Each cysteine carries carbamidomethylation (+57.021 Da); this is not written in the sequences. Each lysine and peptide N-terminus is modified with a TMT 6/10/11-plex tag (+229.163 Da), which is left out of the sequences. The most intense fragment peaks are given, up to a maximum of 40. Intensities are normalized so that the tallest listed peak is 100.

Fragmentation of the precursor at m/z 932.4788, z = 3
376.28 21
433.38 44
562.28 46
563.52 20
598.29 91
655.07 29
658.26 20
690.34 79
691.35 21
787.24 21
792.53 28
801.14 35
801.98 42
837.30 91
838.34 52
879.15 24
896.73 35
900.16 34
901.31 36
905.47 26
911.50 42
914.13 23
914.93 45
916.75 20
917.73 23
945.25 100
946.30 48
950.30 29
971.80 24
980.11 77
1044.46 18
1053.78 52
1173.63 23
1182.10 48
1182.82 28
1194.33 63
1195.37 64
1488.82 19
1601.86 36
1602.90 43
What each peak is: 376.28 -> y1 | 433.38 -> y2 | 562.28 -> y3 | 690.34 -> y4 | 837.30 -> y5 | 950.30 -> y6 | 1194.33 -> y8 | 655.07 -> y9²⁺ | 658.26 -> b4 | 787.24 -> b5 | 945.25 -> b7 | 1601.86 -> b13 | 801.14 -> b13²⁺ | 980.11 -> b16²⁺ | 1053.78 -> b17²⁺ | 1182.10 -> b19²⁺ | 792.53 -> b13-H2O²⁺ | 1044.46 -> b17-H2O²⁺ | 691.35 -> y4 13C | 838.34 -> y5 13C | 946.30 -> b7 13C | 1602.90 -> b13 13C
Peptide: TPTEEGTPTSEQNPFLFQEGK
Confidence: 99%
Modified residues: only the fixed ones
Formula: C118[13C]8H193N27[15N]2O42
Mass error: +2.8 ppm
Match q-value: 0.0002

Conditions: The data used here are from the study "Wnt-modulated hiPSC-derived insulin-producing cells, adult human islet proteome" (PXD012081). The sample analysed here came from Homo sapiens. Sample details: run type: fraction series; material: hiPSC-derived pancreatic endocrine cells and adult pancreatic islets (mixed in TMT pool); extract: basic pH reversed-phase peptide fraction. The protease used was trypsin. Which instrument and fragmentation? Orbitrap Fusion and CID. The fragment scans are low resolution (about ±0.5 m/z).